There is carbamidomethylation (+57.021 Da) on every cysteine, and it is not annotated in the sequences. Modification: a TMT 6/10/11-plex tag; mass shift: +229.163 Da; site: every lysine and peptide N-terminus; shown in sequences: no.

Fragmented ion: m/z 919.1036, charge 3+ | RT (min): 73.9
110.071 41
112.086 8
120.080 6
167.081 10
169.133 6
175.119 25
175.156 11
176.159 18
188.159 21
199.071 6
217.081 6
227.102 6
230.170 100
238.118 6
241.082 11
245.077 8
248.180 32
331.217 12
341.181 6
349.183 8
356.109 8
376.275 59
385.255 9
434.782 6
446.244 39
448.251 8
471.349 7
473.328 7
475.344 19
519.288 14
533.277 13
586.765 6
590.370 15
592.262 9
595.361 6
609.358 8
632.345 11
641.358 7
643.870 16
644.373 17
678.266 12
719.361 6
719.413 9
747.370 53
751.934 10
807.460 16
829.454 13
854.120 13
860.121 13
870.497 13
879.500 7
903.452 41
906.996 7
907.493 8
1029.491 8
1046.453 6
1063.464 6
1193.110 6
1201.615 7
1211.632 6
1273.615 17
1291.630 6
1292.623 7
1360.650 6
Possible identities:
1) TDSVDLKS(+79.97)PFGS(+79.97)PSAEAVSSR: firm, 99%
Molecular formula: C106[13C]8H187N27[15N]2O45P2 | Theoretical neutral mass: 2754.2920 Da | Cleavages seen: 12 of 20 | Protein: GRB2-associated and regulator of MAPK protein 1 (GAREM1, Q9H706) | Protein's organism: Homo sapiens | Order not fixed by the main ion series: L6-K7, S8-S12, P13-S14, A15-E16
Explained peaks:
175.119: y1+
349.183: y3+
448.251: y4+
519.288: y5+
719.361: y7+
903.452: y9+
331.217: b1+
446.244: b2+
533.277: b3+
632.345: b4+
747.370: b5+
609.358: b7++
1029.491: y11-H3PO4+
1273.615: y13-H3PO4+
643.870: b8-H3PO4++
112.086: immonium R-NH3
120.080: immonium F
230.170: intact tag
644.373: b8-H3PO4++ isotope

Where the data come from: Origin (species): Homo sapiens. The sample was digested using trypsin. MS/MS acquired on Q Exactive.